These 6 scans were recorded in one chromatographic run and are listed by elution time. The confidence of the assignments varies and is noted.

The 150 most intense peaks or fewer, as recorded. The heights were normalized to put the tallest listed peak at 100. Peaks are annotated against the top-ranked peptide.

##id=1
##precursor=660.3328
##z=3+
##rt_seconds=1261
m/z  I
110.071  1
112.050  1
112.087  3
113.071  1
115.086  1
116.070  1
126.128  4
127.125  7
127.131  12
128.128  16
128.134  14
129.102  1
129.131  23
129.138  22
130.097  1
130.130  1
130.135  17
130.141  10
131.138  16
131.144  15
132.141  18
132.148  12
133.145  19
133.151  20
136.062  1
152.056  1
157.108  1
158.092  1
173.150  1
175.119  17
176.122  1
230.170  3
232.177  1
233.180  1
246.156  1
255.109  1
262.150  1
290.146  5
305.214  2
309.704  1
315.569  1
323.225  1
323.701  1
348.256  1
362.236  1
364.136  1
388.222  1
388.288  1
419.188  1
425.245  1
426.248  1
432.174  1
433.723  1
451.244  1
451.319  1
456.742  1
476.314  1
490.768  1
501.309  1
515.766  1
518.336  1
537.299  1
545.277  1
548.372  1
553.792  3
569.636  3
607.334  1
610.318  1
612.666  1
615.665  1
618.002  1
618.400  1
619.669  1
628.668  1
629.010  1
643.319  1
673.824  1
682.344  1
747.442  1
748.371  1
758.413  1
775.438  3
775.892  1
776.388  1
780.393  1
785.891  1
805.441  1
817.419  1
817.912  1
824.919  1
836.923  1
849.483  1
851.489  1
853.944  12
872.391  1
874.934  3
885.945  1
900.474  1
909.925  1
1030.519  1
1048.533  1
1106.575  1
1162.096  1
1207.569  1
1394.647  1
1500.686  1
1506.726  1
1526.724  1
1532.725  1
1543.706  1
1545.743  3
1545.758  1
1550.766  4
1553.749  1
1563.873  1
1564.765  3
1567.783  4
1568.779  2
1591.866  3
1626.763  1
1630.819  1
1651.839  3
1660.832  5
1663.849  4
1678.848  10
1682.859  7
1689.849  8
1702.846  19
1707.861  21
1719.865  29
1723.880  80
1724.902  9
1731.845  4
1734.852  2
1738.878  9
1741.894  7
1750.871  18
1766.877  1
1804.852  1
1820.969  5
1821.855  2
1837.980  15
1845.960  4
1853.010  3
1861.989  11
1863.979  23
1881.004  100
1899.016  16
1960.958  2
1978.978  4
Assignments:
112.087: Imm-R-NH3
126.128: reporter ion
127.125: reporter ion
127.131: reporter ion
128.128: reporter ion
128.134: reporter ion
129.131: reporter ion
129.138: reporter ion
130.130: reporter ion
130.135: reporter ion
130.141: reporter ion
131.138: reporter ion
131.144: reporter ion
132.141: reporter ion
132.148: reporter ion
133.145: reporter ion
133.151: reporter ion
157.108: y1-H2O
158.092: y1-NH3
175.119: y1
176.122: y1 iso1
290.146: y2
305.214: tag ion
323.701: b3 2+
362.236: b1
388.222: b4 2+
419.188: y3
426.248: y4 2+
451.244: b6-H3PO4 2+
490.768: y5 2+
501.309: b2-NH3
515.766: b7-H3PO4 2+
518.336: b2
553.792: y7-H3PO4 2+
618.400: a3
682.344: y9-H3PO4 2+
747.442: a4
758.413: b4-NH3
775.438: b4
851.489: y4
853.944: b10-H3PO4 2+
1030.519: b7-H3PO4
1106.575: y7-H3PO4
1591.866: b9-H3PO4
1689.849: b9
1978.978: prec
Suggested sequence: [+304.2071]-GRQEGS[+79.9663]EK[+304.2071]EDR
ID confidence: 0.90
Other contenders: none in contention
Modifications: a TMTpro tag on the N-terminus, phosphorylation on S6 and a TMTpro tag on K8

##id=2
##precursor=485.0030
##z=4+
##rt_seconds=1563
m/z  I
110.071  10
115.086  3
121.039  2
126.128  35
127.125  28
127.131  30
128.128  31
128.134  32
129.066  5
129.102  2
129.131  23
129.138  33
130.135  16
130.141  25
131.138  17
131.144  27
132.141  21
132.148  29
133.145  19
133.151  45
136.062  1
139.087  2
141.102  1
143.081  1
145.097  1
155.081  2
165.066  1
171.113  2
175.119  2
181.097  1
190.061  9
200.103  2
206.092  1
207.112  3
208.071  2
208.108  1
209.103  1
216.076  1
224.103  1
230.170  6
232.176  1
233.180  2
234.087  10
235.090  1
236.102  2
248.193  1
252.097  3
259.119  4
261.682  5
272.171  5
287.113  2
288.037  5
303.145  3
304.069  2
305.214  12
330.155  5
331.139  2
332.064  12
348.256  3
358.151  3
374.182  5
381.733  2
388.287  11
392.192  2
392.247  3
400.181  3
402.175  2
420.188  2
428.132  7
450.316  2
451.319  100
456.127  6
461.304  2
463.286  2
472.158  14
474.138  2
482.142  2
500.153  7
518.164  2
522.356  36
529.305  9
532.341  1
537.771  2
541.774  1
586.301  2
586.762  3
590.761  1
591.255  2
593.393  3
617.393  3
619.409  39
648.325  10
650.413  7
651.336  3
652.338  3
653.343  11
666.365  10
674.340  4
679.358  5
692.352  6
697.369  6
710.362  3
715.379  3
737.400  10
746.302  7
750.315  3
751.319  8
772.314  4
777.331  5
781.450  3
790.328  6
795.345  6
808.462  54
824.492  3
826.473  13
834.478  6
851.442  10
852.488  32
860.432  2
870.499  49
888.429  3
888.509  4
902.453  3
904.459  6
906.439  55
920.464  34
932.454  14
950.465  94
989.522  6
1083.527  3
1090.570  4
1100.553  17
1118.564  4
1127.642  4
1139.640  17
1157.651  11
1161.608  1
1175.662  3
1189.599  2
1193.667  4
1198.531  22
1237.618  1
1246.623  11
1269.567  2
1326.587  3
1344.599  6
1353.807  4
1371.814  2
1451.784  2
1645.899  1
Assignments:
110.071: Imm-H
126.128: reporter ion
127.125: reporter ion
127.131: reporter ion
128.128: reporter ion
128.134: reporter ion
129.131: reporter ion
129.138: reporter ion
130.135: reporter ion
130.141: reporter ion
131.138: reporter ion
131.144: reporter ion
132.141: reporter ion
132.148: reporter ion
133.145: reporter ion
133.151: reporter ion
200.103: internal-AGA
261.682: y2 2+
305.214: tag ion
392.247: b1
451.319: y1
522.356: y2
529.305: b2
593.393: y3
650.413: y4
666.365: b3
737.400: b4
851.442: b5
920.464: b6-H3PO4
1118.564: b8-H3PO4
1189.599: b9-H3PO4
1198.531: b8-H2O
1246.623: b10-H3PO4
1269.567: b9-H2O
1326.587: b10-H2O
1344.599: b10
Suggested sequence: [+304.2071]-SHHANS[+79.9663]PTAGAAK[+304.2071]
ID confidence: 0.95
Other contenders: none in contention
Modifications: a TMTpro tag on the N-terminus, phosphorylation on S6 and a TMTpro tag on K13

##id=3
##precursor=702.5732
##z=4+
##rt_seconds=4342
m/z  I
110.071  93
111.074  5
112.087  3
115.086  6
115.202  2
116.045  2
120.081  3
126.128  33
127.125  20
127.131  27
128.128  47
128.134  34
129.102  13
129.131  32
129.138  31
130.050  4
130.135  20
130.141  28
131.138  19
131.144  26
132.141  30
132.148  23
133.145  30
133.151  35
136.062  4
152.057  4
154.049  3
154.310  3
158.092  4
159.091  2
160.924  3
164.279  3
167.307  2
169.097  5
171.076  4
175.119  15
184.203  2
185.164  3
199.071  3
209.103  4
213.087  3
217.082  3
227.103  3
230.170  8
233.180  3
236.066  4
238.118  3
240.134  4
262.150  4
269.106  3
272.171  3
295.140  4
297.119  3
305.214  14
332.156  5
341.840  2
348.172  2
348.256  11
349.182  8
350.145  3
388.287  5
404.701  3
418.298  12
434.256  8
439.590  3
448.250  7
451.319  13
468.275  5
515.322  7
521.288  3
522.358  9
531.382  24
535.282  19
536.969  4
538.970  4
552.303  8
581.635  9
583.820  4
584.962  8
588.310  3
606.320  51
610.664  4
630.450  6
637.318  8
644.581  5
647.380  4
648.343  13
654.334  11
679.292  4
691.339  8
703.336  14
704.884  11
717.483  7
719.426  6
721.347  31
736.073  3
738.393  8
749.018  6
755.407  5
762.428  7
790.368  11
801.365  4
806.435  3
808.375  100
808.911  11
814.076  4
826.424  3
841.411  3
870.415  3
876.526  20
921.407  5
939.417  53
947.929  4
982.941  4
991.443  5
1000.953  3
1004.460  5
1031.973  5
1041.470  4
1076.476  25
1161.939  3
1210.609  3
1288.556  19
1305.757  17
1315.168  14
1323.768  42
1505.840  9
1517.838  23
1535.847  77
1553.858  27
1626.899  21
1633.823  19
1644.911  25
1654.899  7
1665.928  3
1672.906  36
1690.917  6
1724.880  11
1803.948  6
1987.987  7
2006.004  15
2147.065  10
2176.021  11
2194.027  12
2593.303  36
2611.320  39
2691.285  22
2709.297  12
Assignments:
110.071: Imm-H
111.074: Imm-H iso1
112.087: Imm-R-NH3
126.128: reporter ion
127.125: reporter ion
127.131: reporter ion
128.128: reporter ion
128.134: reporter ion
129.131: reporter ion
129.138: reporter ion
130.135: reporter ion
130.141: reporter ion
131.138: reporter ion
131.144: reporter ion
132.141: reporter ion
132.148: reporter ion
133.145: reporter ion
133.151: reporter ion
158.092: y1-NH3
175.119: y1
213.087: internal-PD
262.150: y2
269.106: internal-HM
305.214: tag ion
332.156: y3-NH3
349.182: y3
350.145: internal-PDH
418.298: b1
448.250: y4
515.322: b7-H3PO4 2+
531.382: b2
535.282: y5
588.310: y6-H2O
606.320: y6
630.450: b3
679.292: y13-H3PO4 2+
717.483: b4
721.347: y7
790.368: y8-H2O
808.375: y8
921.407: y9-H2O
939.417: y9
991.443: b14-H2O 2+
1076.476: y10
1288.556: y12
1633.823: b12-H3PO4
Suggested sequence: [+304.2071]-ILVSS[+79.9663]SRPQS[+79.9663]PDHMSDASVSSR
ID confidence: 0.55
Other contenders: [+304.2071]-ILVSSS[+79.9663]RPQS[+79.9663]PDHMSDASVSSR (prob. 0.35); [+304.2071]-ILVS[+79.9663]SSRPQS[+79.9663]PDHMSDASVSSR (prob. 0.05)
Localization is not certain.

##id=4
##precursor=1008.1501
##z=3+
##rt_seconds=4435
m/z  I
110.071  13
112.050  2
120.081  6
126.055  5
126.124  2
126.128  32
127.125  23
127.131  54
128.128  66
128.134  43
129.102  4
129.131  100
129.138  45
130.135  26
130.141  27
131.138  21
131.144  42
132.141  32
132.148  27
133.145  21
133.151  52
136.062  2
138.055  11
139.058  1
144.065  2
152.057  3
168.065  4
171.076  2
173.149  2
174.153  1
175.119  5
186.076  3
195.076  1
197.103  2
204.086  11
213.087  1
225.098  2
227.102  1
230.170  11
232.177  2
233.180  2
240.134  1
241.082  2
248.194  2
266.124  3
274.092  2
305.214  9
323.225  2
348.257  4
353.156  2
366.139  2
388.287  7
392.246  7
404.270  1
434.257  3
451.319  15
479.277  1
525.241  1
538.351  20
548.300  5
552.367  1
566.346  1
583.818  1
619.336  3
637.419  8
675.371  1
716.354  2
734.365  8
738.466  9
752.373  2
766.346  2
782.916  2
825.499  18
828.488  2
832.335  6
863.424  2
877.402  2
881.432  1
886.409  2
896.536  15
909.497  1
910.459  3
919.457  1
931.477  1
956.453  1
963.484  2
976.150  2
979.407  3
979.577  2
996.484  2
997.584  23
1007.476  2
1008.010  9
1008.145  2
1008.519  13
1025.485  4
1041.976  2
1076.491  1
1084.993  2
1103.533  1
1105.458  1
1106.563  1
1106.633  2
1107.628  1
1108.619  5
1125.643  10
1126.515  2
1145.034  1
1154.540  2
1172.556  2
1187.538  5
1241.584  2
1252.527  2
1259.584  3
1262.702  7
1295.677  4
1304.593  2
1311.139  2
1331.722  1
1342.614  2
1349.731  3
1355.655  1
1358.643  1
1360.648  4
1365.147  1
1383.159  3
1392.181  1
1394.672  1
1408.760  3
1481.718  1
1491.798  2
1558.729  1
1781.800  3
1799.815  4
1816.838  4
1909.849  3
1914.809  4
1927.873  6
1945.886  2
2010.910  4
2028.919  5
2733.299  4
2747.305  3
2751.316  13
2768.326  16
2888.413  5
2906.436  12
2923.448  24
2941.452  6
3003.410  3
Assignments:
110.071: Imm-H
120.081: Imm-F
126.124: reporter ion
126.128: reporter ion
127.125: reporter ion
127.131: reporter ion
128.128: reporter ion
128.134: reporter ion
129.131: reporter ion
129.138: reporter ion
130.135: reporter ion
130.141: reporter ion
131.138: reporter ion
131.144: reporter ion
132.141: reporter ion
132.148: reporter ion
133.145: reporter ion
133.151: reporter ion
197.103: internal-SH-CO
225.098: internal-SH
266.124: internal-HQ
305.214: tag ion
353.156: internal-QSH
392.246: b1
451.319: y1
479.277: b2
538.351: y2
548.300: b3-H3PO4
619.336: b4-H3PO4
637.419: y3
675.371: y10 2+
734.365: b5-H3PO4
738.466: y4
782.916: y12 2+
825.499: y5
832.335: b5
881.432: b6-H3PO4
896.536: y6
979.407: b6
979.577: y7-H2O
997.584: y7
1008.145: prec 3+
1025.485: b8-H3PO4
1105.458: b8-H2O
1108.619: y8-NH3
1125.643: y8
1172.556: b9-H3PO4
1252.527: b9-H2O
1259.584: b10-H3PO4
1262.702: y9
1331.722: y10-H2O
1349.731: y10
1799.815: b15-H3PO4
1927.873: b16-H3PO4
2028.919: b17-H3PO4
Suggested sequence: [+304.2071]-SSS[+79.9663]ADFGSFSTSQSHQTASTVSK[+304.2071]
ID confidence: 0.55
Other contenders: [+304.2071]-SS[+79.9663]SADFGSFSTSQSHQTASTVSK[+304.2071] (prob. 0.40)
Localization is not certain.

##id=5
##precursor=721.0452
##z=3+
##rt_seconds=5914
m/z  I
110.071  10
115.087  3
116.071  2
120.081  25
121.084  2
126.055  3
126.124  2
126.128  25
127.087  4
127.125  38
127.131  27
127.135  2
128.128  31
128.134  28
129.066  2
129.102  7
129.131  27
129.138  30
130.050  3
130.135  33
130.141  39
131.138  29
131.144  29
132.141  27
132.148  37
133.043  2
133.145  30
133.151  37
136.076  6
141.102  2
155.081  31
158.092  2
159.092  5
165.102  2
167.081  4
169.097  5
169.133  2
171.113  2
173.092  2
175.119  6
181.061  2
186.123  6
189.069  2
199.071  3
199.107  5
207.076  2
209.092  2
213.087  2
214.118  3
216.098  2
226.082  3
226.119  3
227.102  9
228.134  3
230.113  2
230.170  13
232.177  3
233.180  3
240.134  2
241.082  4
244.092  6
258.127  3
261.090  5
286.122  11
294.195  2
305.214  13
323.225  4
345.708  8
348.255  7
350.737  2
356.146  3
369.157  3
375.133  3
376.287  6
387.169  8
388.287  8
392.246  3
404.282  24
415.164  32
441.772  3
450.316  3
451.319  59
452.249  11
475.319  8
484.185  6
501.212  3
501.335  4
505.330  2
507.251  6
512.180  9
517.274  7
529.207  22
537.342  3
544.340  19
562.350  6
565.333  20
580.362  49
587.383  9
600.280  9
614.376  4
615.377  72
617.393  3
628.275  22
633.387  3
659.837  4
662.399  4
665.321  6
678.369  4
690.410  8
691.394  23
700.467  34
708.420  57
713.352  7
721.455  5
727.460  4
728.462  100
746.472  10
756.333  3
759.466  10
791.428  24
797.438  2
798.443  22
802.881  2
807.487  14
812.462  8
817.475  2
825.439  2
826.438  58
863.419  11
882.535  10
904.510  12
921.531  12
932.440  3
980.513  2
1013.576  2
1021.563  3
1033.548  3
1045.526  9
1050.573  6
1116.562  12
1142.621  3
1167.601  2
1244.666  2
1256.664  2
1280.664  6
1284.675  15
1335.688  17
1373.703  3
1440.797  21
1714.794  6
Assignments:
126.124: reporter ion
126.128: reporter ion
127.087: internal-PG-CO
127.125: reporter ion
127.131: reporter ion
127.135: reporter ion
128.128: reporter ion
128.134: reporter ion
129.131: reporter ion
129.138: reporter ion
130.135: reporter ion
130.141: reporter ion
131.138: reporter ion
131.144: reporter ion
132.141: reporter ion
132.148: reporter ion
133.145: reporter ion
133.151: reporter ion
155.081: internal-PG
186.123: internal-NV-CO
189.069: internal-GM
214.118: internal-NV
216.098: internal-EN-CO
226.082: internal-EN-H2O
228.134: internal-VQ
244.092: internal-EN
261.090: internal-ME
286.122: internal-PGM
305.214: tag ion
345.708: y3-H2O 2+
375.133: internal-MEN
376.287: a1
404.282: b1
415.164: internal-PGME
451.319: y1
475.319: b2
517.274: y6-NH3 2+
529.207: internal-PGMEN
544.340: b3-H3PO4
562.350: y2-H2O
580.362: y2
615.377: b4-H3PO4
628.275: internal-PGMENV
659.837: y9-NH3 2+
690.410: y3-H2O
691.394: y3-NH3
708.420: y3
713.352: b4
728.462: b5-H3PO4
798.443: a5
807.487: y4
826.438: b5
882.535: b7-H3PO4
904.510: y5-NH3
921.531: y5
980.513: b7
1013.576: b8-H3PO4
1033.548: y6-NH3
1050.573: y6
1142.621: b9-H3PO4
1256.664: b10-H3PO4
1335.688: y9
Suggested sequence: [+304.2071]-VAS[+79.9663]ALPGMENVQEK[+304.2071]
ID confidence: 0.99
Other contenders: none in contention
Modifications: a TMTpro tag on the N-terminus, phosphorylation on S3 and a TMTpro tag on K14

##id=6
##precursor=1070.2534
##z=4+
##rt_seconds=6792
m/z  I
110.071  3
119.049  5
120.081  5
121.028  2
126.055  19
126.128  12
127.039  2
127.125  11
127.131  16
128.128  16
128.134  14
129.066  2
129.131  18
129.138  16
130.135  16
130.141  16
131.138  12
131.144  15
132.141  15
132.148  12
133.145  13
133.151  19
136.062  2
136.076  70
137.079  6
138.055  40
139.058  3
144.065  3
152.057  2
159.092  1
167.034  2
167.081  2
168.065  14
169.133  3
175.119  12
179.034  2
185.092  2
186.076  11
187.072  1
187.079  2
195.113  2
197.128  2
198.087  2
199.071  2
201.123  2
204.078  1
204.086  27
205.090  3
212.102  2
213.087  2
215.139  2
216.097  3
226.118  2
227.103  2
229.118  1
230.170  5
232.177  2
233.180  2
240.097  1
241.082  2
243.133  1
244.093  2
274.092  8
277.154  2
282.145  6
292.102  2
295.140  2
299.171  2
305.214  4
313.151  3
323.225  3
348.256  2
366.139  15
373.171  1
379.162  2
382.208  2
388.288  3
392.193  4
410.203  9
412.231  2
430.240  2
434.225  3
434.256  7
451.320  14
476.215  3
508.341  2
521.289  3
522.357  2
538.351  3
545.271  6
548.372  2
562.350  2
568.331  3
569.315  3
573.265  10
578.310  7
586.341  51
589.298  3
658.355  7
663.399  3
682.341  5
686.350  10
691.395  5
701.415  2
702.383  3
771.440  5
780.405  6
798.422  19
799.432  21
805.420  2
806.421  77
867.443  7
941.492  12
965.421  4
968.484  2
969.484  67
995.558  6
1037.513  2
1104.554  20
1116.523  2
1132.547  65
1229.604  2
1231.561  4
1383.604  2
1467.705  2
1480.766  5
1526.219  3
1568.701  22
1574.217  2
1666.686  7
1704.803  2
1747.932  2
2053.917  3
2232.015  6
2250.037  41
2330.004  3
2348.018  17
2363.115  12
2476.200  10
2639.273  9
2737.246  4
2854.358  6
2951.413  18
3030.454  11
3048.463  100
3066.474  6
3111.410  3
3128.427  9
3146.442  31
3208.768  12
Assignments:
126.128: reporter ion
127.125: reporter ion
127.131: reporter ion
128.128: reporter ion
128.134: reporter ion
129.066: internal-GA
129.131: reporter ion
129.138: reporter ion
130.135: reporter ion
130.141: reporter ion
131.138: reporter ion
131.144: reporter ion
132.141: reporter ion
132.148: reporter ion
133.145: reporter ion
133.151: reporter ion
136.076: Imm-Y
137.079: Imm-Y iso1
167.081: internal-PS-H2O
169.133: internal-PV-CO
175.119: y1
185.092: internal-PS
195.113: internal-PP
197.128: internal-PV
198.087: internal-SQ-H2O
201.123: internal-LD-CO
213.087: internal-PD
215.139: internal-LE-CO
216.097: internal-SQ
229.118: internal-LD
243.133: internal-LE
244.093: internal-QD
277.154: internal-YL
282.145: internal-PPS
295.140: internal-PSQ-H2O
305.214: tag ion
313.151: internal-PSQ
373.171: internal-SGLD
379.162: internal-SQY
410.203: internal-PPSQ
412.231: internal-GPTR
434.225: y8-H3PO4 2+
434.256: b1
476.215: internal-PSQY
521.289: b2
568.331: y5-H2O
569.315: y5-NH3
573.265: internal-PPSQY
578.310: b3
586.341: y5
589.298: internal-PSQYL
663.399: a4
682.341: internal-PVLEQD
686.350: internal-PPSQYL
691.395: b4
702.383: internal-PSQYLL
780.405: y7-H2O
798.422: y7
806.421: b5
867.443: y8-H3PO4
941.492: a6
965.421: y8
969.484: b6
1104.554: a7
1132.547: b7
1229.604: b8
1568.701: y15-H3PO4
1666.686: y15
1704.803: b12
2053.917: y19-H3PO4
2250.037: y21-H3PO4
2330.004: y21-H2O
2348.018: y21
2363.115: y22-H3PO4
2476.200: y23-H3PO4
2639.273: y24-H3PO4
2737.246: y24
2854.358: y26-H3PO4
2951.413: y27-H3PO4
3048.463: y28-H3PO4
3128.427: y28-H2O
3146.442: y28
Suggested sequence: [+304.2071]-ESGLDYYPPSQYLLPVLEQDGAENSQDS[+79.9663]PDGPTRR
ID confidence: 0.99
Other contenders: none in contention
Modifications: a TMTpro tag on the N-terminus and phosphorylation on S28

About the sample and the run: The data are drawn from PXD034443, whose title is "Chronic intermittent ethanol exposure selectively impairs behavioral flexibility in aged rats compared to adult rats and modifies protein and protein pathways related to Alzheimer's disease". The sample was sourced from Rattus norvegicus. Sample details: material: hippocampus; time: aged (70 weeks old at start); extract: phosphopeptide enrichment; tmt mix: ethanol gavage and water gavage rats; fraction: 11. Cleaved with trypsin. Run on Q Exactive HF.